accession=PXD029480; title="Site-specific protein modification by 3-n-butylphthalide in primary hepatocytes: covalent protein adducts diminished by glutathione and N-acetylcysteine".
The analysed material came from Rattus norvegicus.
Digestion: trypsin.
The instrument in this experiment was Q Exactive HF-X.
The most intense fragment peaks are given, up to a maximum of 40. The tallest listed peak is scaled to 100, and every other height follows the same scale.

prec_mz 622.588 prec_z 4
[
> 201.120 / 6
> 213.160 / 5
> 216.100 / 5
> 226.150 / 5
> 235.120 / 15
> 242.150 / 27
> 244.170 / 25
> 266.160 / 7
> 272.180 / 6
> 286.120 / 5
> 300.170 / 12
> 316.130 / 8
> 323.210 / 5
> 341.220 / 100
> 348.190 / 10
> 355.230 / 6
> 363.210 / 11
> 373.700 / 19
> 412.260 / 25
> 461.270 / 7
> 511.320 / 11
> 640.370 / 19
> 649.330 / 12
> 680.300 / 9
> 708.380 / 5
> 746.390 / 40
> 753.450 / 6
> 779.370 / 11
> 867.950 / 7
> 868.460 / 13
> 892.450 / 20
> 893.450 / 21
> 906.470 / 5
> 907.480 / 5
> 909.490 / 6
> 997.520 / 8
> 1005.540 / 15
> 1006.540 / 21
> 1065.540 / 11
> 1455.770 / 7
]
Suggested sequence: AAVLWEPHKPFTIEDIEVAPPK
ID confidence: 0.99
Formula: C118H179N27O32; Calculated mass: 2486.3209 Da; Intensity explained: 56%; Cleavages seen: 11 of 21; Order not fixed by the main ion series: A1-V3, W5-E6, P7-K9, P10-I13, E14-D15, P21-K22
Ion assignments:
- 244.170: y2
- 341.220: y3
- 412.260: y4
- 511.320: y5
- 640.370: y6
- 753.450: y7
- 997.520: y9
- 1455.770: y13
- 909.490: y16²⁺
- 242.150: b3
- 355.230: b4
- 867.950: b15²⁺
- 323.210: y3-H2O
- 1065.540: b19-NH3²⁺
- 213.160: int. VL
- 235.120: int. PH
- 266.160: int. HK
- 300.170: int. LW
- 316.130: int. WE
- 708.380: int. PHKPFT